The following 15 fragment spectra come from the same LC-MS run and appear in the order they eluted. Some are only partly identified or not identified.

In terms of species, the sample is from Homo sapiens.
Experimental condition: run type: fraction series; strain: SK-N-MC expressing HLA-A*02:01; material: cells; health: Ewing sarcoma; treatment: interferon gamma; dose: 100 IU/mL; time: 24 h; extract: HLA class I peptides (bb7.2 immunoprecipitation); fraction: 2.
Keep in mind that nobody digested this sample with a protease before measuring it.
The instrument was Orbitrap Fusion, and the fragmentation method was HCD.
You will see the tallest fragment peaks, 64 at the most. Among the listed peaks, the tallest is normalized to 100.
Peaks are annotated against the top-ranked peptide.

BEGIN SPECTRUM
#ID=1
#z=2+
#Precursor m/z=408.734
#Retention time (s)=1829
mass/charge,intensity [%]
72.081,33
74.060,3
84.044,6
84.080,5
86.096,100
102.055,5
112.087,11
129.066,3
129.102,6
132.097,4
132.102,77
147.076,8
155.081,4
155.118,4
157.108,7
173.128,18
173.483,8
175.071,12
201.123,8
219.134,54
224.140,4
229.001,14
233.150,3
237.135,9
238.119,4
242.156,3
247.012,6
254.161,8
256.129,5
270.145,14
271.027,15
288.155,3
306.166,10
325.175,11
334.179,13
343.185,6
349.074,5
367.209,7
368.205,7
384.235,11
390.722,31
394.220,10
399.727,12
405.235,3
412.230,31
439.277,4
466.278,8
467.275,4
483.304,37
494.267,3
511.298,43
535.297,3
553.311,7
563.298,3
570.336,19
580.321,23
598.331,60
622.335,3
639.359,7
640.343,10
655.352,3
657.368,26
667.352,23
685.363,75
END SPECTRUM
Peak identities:
| m/z | ion |
|---|---|
| 86.096 | immonium L/I |
| 132.102 | y1 |
| 685.363 | b7 |
| 598.331 | b6 |
| 219.134 | y2 |
| 511.298 | b5 |
| 483.304 | a5 |
| 72.081 | immonium V |
| 412.230 | b4 |
| 657.368 | a7 |
| 580.321 | b6-18 |
| 667.352 | b7-18 |
| 570.336 | a6 |
| 334.179 | b7-18^2 |
| 175.071 | SS internal |
| 399.727 | p-18^2 |
| 384.235 | a4 |
| 112.087 | immonium R-17 |
| 306.166 | y3 |
| 394.220 | b4-18 |
| 237.135 | b2-17 |
| 254.161 | b2 |
| 201.123 | y2-18 |
| 147.076 | SS-28 internal |
| 343.185 | b7^2 |
| 256.129 | PGT internal |
| 155.081 | PG internal |
| 238.119 | PGT-18 internal |
| 74.060 | immonium T |
| 563.298 | y6 |
| 405.235 | y4 |
| 288.155 | y3-18 |
| 494.267 | b5-17 |
Candidate sequences:
* RPGTVSSL | fairly high, 95%
Calculated mass: 815.4501 Da
Source protein: Protein DEK (DEK, P35659)

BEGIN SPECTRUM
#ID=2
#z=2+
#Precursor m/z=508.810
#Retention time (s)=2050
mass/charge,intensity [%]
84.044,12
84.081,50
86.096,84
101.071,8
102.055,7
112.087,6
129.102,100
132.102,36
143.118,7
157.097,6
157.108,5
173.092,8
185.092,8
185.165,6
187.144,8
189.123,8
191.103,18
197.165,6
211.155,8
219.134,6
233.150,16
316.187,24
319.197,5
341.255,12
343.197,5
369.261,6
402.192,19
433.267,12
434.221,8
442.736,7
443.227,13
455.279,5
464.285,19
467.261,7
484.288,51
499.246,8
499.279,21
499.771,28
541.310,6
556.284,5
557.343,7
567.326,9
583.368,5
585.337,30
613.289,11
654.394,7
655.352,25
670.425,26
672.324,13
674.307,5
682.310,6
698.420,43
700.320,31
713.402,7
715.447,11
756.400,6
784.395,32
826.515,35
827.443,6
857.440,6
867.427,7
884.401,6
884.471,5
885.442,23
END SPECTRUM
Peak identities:
| m/z | ion |
|---|---|
| 86.096 | immonium L/I |
| 484.288 | LDRV internal |
| 84.081 | immonium K-17 |
| 698.420 | b6 |
| 826.515 | b7 |
| 585.337 | b5 |
| 670.425 | y6-17 |
| 464.285 | b8^2 |
| 191.103 | y2 |
| 341.255 | VLK internal |
| 567.326 | b5-18 |
| 173.092 | y2-18 |
| 187.144 | a2 |
| 557.343 | a5 |
| 112.087 | immonium R-17 |
| 369.261 | RVL internal |
| 455.279 | b8-18^2 |
| 319.197 | y3 |
Candidate sequences:
* TLDRVLKTA | medium, 80%
Another precursor seems to contribute: RMNPNSPSI (2+, m/z 508.25): y1 132.102, y2 219.134, y3 316.187, b3 402.192, b4 499.246, b5 613.289, b6 700.320, b8 884.401

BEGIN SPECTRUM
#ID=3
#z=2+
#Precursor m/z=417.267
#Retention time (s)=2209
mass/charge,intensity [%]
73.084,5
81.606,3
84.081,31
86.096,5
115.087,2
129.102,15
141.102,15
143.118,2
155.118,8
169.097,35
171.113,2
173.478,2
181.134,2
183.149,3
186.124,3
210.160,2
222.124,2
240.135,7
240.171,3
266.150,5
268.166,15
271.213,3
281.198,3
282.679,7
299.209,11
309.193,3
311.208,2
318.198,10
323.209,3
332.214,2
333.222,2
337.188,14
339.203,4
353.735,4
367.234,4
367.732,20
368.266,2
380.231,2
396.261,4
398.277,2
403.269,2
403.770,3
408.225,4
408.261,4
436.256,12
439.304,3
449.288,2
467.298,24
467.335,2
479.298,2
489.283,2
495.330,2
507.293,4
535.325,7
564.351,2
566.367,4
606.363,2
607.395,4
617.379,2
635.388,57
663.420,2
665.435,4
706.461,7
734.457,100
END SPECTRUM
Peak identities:
| m/z | ion |
|---|---|
| 299.209 | y3 |
| 535.325 | b6 |
| 86.096 | immonium L/I |
| 396.261 | y4 |
| 408.261 | p-18^2 |
| 339.203 | b4 |
| 281.198 | y3-18 |
| 115.087 | y1 |
| 311.208 | a4 |
| 606.363 | b7 |
| 663.420 | y7 |
| 143.118 | a2 |
| 210.160 | y2-18 |
| 171.113 | b2 |
| 495.330 | y5 |
Candidate sequences:
* AVAPVPALP-(-0.98) | fairly high, 90%
Calculated mass: 832.5171 Da
Source protein: WD repeat-containing protein 93 (WDR93, Q6P2C0)

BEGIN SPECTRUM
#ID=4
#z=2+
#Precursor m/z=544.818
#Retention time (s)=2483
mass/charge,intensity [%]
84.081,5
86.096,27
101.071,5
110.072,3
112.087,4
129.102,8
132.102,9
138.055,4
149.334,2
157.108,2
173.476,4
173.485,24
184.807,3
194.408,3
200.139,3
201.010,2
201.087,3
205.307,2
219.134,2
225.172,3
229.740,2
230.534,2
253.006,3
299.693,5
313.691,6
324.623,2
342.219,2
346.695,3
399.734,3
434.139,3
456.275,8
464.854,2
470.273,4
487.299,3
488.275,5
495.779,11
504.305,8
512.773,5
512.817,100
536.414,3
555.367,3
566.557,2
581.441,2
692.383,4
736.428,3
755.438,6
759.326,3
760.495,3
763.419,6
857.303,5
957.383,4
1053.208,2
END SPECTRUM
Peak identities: nothing assigned
Candidate sequences: unidentified

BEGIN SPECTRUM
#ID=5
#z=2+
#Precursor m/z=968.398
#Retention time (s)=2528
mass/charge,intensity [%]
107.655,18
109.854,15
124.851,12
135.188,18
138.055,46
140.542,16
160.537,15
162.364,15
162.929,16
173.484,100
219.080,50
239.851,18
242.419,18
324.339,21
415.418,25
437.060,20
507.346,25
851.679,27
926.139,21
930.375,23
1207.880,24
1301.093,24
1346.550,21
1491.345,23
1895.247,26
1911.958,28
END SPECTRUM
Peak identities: nothing assigned
Candidate sequences: none found

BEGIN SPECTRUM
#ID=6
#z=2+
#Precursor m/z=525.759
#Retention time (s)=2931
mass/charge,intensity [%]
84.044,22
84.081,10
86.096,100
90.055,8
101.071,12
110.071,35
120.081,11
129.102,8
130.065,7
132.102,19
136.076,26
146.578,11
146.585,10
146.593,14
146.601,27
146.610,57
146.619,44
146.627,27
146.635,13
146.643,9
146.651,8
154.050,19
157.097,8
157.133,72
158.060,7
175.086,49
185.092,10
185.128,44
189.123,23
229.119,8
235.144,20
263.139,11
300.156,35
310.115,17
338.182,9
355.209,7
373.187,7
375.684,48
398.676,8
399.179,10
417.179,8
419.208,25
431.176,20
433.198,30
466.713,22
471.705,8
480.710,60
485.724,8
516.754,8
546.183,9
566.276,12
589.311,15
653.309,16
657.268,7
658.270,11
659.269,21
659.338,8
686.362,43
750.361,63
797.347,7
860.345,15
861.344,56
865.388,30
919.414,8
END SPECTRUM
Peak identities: nothing assigned
Candidate sequences: none found

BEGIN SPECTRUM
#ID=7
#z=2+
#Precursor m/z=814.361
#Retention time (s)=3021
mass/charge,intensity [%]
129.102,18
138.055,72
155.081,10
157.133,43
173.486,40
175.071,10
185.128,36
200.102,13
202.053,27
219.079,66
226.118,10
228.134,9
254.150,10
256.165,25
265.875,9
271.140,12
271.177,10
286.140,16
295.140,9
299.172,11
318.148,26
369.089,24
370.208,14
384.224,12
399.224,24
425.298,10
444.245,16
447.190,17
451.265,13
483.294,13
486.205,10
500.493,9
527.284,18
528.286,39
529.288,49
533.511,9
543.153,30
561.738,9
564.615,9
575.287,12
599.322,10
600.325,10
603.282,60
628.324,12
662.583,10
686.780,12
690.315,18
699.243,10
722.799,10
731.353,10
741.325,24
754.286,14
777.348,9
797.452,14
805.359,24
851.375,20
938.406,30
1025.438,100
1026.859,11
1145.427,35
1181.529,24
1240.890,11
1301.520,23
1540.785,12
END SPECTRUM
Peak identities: nothing assigned
Candidate sequences: not identified

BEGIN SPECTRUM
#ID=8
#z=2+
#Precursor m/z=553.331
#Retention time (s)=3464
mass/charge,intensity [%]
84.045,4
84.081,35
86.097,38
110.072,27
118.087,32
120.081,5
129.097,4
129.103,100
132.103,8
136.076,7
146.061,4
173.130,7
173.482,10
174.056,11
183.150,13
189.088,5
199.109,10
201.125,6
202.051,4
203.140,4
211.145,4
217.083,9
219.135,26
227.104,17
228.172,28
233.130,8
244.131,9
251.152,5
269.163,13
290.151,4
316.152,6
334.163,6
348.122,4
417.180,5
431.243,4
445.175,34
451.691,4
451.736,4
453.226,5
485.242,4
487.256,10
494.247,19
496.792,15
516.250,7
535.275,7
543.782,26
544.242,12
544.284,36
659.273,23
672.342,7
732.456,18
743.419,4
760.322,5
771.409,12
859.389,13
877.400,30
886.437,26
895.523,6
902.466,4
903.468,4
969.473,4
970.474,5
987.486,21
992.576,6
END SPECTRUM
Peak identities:
| m/z | ion |
|---|---|
| 86.097 | immonium L/I |
| 110.072 | immonium H |
| 732.456 | y6 |
| 496.792 | y8^2 |
| 183.150 | a2 |
| 269.163 | y2 |
| 132.103 | y1 |
| 136.076 | immonium Y |
| 895.523 | y7 |
| 992.576 | y8 |
| 251.152 | y2-18 |
| 211.145 | b2 |
Candidate sequences:
* IPYPRPIHL | fairly high, 90%
Calculated mass: 1104.6444 Da
Source protein: LYR motif-containing protein 1 (LYRM1, O43325)

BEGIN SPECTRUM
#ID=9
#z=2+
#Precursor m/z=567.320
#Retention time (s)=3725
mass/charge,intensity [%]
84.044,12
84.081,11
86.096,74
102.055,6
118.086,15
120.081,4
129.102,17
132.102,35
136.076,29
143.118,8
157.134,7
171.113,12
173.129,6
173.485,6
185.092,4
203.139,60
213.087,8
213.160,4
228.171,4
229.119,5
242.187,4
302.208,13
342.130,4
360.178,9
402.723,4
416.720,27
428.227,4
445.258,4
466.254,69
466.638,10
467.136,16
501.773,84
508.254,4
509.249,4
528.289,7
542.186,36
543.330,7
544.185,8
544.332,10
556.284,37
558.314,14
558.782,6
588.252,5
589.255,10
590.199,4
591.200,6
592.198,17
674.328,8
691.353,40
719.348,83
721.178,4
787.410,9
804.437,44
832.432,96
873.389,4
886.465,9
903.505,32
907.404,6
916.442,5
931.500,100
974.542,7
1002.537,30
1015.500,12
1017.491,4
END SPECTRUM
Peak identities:
| m/z | ion |
|---|---|
| 931.500 | b8 |
| 832.432 | b7 |
| 501.773 | b9^2 |
| 719.348 | b6 |
| 86.096 | immonium L/I |
| 466.254 | b8^2 |
| 203.139 | y2 |
| 804.437 | a7 |
| 691.353 | a6 |
| 556.284 | b5 |
| 132.102 | y1 |
| 903.505 | a8 |
| 1002.537 | b9 |
| 136.076 | immonium Y |
| 416.720 | b7^2 |
| 558.314 | p-18^2 |
| 302.208 | y3 |
| 171.113 | VA internal |
| 84.044 | immonium Q-17 |
| 360.178 | b6^2 |
| 143.118 | VA-28 internal |
| 528.289 | a5 |
| 974.542 | a9 |
| 428.227 | b4 |
| 185.092 | PS internal |
| 213.160 | IV internal |
Candidate sequences:
* RPSSQYIVAL | fairly high, 95%
Calculated mass: 1132.6241 Da

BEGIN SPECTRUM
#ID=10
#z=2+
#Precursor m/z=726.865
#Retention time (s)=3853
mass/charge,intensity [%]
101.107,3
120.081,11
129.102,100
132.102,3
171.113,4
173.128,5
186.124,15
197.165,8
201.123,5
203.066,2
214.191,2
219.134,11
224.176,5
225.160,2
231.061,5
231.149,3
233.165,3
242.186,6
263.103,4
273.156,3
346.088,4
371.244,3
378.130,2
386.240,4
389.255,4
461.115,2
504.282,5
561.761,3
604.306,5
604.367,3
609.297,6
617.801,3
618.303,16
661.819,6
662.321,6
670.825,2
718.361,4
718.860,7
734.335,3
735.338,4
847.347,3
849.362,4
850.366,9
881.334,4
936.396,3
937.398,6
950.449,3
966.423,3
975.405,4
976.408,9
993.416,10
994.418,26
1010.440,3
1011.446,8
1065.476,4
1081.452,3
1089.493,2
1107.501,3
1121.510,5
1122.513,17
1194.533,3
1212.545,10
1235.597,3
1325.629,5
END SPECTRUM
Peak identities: nothing assigned
Candidate sequences: unidentified

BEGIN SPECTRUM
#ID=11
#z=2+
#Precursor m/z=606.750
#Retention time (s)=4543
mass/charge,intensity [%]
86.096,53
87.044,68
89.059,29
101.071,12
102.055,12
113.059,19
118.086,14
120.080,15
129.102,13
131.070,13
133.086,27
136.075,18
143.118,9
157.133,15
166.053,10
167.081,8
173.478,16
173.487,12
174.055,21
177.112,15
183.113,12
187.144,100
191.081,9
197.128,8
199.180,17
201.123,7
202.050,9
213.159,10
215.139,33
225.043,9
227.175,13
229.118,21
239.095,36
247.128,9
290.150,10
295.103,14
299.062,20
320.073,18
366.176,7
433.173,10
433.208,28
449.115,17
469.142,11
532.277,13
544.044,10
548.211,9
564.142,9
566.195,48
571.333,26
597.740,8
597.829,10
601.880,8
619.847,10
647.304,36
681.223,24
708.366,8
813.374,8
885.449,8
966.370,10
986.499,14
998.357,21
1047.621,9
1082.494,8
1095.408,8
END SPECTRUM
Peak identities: nothing assigned
Candidate sequences: unknown

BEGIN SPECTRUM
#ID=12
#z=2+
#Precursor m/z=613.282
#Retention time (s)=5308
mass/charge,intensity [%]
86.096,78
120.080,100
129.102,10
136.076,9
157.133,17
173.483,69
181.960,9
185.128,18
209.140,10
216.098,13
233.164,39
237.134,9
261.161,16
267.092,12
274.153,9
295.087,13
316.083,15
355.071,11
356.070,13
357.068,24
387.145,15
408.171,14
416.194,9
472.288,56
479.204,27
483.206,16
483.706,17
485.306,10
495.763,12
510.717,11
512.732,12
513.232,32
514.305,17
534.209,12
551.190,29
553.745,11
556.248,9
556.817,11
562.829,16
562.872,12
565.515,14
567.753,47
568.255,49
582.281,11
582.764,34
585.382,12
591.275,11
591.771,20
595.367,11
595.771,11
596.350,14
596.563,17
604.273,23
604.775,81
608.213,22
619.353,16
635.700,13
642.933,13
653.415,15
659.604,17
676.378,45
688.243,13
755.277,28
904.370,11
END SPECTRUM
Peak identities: nothing assigned
Candidate sequences: unknown

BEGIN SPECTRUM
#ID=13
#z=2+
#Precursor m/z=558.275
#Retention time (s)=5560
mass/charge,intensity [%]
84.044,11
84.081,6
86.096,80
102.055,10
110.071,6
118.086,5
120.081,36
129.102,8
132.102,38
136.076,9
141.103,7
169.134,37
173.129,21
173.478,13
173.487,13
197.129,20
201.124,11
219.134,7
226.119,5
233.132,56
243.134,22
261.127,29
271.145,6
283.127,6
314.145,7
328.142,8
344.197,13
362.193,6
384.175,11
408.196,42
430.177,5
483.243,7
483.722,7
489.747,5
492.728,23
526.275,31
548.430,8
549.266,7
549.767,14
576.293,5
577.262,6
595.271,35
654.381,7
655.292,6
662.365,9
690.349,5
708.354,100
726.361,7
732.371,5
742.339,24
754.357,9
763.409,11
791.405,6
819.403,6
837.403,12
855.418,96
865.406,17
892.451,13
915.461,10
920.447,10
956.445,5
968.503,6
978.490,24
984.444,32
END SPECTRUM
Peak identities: nothing assigned
Candidate sequences: unassigned

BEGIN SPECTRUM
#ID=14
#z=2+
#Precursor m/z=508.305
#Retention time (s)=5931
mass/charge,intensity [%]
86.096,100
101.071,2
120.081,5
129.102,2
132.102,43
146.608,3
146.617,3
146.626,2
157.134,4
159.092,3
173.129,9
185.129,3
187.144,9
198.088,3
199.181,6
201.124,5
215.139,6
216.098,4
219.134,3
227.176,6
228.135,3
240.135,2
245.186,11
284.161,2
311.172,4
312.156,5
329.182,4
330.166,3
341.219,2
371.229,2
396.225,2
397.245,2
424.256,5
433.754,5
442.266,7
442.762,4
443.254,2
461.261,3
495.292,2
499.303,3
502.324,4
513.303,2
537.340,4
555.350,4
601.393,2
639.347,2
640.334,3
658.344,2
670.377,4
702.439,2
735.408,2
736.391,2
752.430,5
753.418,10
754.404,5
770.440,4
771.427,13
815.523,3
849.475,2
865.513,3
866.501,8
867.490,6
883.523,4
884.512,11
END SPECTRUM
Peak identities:
| m/z | ion |
|---|---|
| 86.096 | immonium L/I |
| 132.102 | y1 |
| 771.427 | b7 |
| 884.512 | b8 |
| 245.186 | y2 |
| 753.418 | b7-18 |
| 187.144 | TL-28 internal |
| 866.501 | b8-18 |
| 442.266 | b4 |
| 227.176 | y2-18 |
| 215.139 | TL internal |
| 867.490 | b8-17 |
| 312.156 | b3-17 |
| 754.404 | b7-17 |
| 424.256 | b4-18 |
| 216.098 | b2 |
| 311.172 | b3-18 |
| 555.350 | b5 |
| 329.182 | b3 |
| 670.377 | b6 |
| 537.340 | b5-18 |
| 330.166 | LDT internal |
| 461.261 | y4 |
| 499.303 | p-18^2 |
| 198.088 | b2-18 |
| 443.254 | y4-18 |
| 101.071 | a1 |
Candidate sequences:
* QSLLLDTLL | fairly high, 90%
Calculated mass: 1014.5961 Da
Another precursor seems to contribute: SLLTVIEKL (2+, m/z 508.32): b2 201.124, y4 502.324, y5 601.393, y6 702.439, y7 815.523

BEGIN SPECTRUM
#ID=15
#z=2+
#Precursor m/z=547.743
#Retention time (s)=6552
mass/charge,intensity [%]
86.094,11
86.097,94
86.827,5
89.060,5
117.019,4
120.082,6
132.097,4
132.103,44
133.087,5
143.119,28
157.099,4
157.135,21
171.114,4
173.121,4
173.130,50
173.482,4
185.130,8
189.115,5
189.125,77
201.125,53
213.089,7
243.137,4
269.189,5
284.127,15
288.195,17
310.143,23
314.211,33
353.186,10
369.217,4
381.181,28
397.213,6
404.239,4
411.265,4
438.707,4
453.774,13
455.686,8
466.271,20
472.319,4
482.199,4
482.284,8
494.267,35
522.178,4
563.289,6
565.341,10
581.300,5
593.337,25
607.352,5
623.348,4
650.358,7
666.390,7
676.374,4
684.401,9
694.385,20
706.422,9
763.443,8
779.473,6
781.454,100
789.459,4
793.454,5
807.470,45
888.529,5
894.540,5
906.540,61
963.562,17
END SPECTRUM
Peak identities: nothing assigned
Candidate sequences: none found